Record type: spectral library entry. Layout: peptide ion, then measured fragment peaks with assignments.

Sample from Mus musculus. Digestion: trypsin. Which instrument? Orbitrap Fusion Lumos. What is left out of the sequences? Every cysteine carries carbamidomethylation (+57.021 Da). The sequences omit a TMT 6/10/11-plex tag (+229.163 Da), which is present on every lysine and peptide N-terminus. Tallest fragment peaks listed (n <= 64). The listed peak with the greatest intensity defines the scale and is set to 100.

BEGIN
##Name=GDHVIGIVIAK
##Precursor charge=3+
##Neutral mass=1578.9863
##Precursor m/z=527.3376
Peak m/z	Relative	assignment
120.0810	53
124.0872	6
136.0760	6
143.1182	5	internal-IG-CO
171.1131	5	internal-IG
173.1501	3
175.1193	6
176.1601	4
185.1651	7	internal-VI-CO
188.1599	4
213.1601	3	internal-VI
230.1706	47	cleaved tag
248.1812	52
256.1453	31
270.1428	51	b3++
270.1815	4	internal-VIG
301.2076	3
305.6795	10
315.2596	3
317.2030	3
319.6772	24	b4++
330.2337	3	y4++
343.2549	8
345.1978	3
376.2195	7	b5++
376.2763	44	y1+
383.2161	3
393.7643	3
402.2192	38	b2+
404.7299	33	b6++
414.2915	3
419.2434	5
429.2656	3
433.2396	3
447.2744	5
447.3132	59	y2+
456.3395	4
458.2842	3
463.3087	3
471.3136	3
473.3286	4
482.3296	4
493.8030	4
506.3181	8
511.2835	13	a3+
529.7959	27
530.3503	10
539.2781	100	b3+
542.3505	5
560.3973	32	y3+
577.3559	3
580.3190	4
594.3171	6
610.3518	7	a4+
619.4017	12
629.3982	5
638.3466	19	b4+
659.4661	19	y4+
671.3926	4
728.4135	6
751.4308	3	b5+
808.4517	9	b6+
829.5706	8	y6+
942.6536	2	y7+
END
Confidence in the match: high, 99%

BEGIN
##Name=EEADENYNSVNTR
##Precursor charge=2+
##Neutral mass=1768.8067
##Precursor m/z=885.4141
Peak m/z	Relative	assignment
122.1235	12
136.0758	26	immonium Y
142.0596	10
158.0927	11	y1-NH3+
162.7888	13
170.4631	12
175.0485	12
175.1191	80	y1+
188.1603	13
207.5328	12
211.9212	12
230.1705	59	cleaved tag
254.4806	12
255.1340	20
272.1718	100
275.6937	15
276.1673	14	y2+
283.1173	14
287.1340	13
331.2185	24	a1+
359.2132	34	b1+
373.1830	20	y3-NH3+
402.2630	13
488.2560	29	b2+
584.9067	12
605.2944	13
673.3265	17	y6-NH3+
674.3199	83	b4+
768.3657	13
803.3625	35	b5+
853.4153	17	y7+
877.3967	15
889.4139	22	a6+
917.4045	53	b6+
1096.5018	47	y9+
1142.6094	15
1194.5101	16	b8+
1263.5133	13
1280.8365	13
1282.5568	20	y11+
1508.8778	13
1595.6644	22
1612.6842	33
1614.6821	16
END
Confidence in the match: high, 99%

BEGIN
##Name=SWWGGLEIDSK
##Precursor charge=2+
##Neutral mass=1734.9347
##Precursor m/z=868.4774
Peak m/z	Relative	assignment
120.0811	6
136.0760	7
143.1183	2	internal-GL-CO
158.0927	3
159.0921	11	immonium W
171.1130	2	internal-GL
173.1499	7
175.1193	11
175.1565	3
176.1600	7
186.1533	6
188.1600	11
214.0979	2
229.1672	2
230.1706	100	cleaved tag
243.1341	2	internal-LE
248.1813	9
270.1093	2
271.1768	2
287.1921	4
289.2078	17	a1+
299.1925	5
300.1558	3	internal-GLE
301.1297	3	internal-WGG
316.2187	4
317.2029	50	b1+
344.2136	7
357.1774	3	internal-GGLE
376.2764	14	y1+
457.2780	2
463.2896	2
463.3084	47	y2+
475.2871	22	a2+
485.2714	5	b2-H2O+
491.2819	5
503.2822	26	b2+
514.3718	3
543.2574	2
573.3653	2
578.3353	11	y3+
622.3230	4
661.3668	14	a3+
689.3615	8	b3+
691.4194	10	y4+
746.3824	8	b4+
775.4085	3	a5+
803.4041	15	b5+
820.4619	7	y5+
850.4325	4
885.5158	8
888.4925	8	a6+
916.4869	8	b6+
933.5431	3	y6+
990.5657	5	y7+
1000.5406	2
1017.5325	4	a7+
1045.5295	13	b7+
1047.5881	12	y8+
1158.6147	3	b8+
1233.6675	4	y9+
1273.6403	6	b9+
1577.8120	4
1578.8130	5
1580.8240	5
END
Confidence in the match: high, 99%